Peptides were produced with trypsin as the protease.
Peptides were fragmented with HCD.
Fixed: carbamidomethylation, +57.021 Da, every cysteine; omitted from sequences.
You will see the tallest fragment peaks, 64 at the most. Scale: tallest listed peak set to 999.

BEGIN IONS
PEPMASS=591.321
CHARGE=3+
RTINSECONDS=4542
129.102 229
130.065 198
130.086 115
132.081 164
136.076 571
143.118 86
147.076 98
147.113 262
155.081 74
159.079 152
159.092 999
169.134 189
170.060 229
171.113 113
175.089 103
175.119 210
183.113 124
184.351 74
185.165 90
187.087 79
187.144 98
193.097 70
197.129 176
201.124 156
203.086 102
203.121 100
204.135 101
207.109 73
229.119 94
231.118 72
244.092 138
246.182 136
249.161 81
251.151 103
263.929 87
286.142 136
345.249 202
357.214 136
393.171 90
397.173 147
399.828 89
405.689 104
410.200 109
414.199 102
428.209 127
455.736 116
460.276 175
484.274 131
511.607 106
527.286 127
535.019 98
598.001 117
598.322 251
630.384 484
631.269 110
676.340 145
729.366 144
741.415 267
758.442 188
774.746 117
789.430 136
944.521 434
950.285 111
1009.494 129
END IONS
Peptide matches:
1. SSGPVVAMVWQGLDVVK, 99%
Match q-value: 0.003
Measured neutral mass: 1770.941 Da
Fragment annotation:
129.102: y1-H2O+
130.086: y1-NH3+
147.076: a2+
147.113: y1+
159.092: imm. W
246.182: y2+
286.142: int(GLD)
345.249: y3+
410.200: b5-H2O+
414.199: int(QGLD)
428.209: b5+
460.276: y4+
527.286: b6+
598.322: b7+
630.384: y6+
729.366: b8+
741.415: y7-NH3+
758.442: y7+
944.521: y8+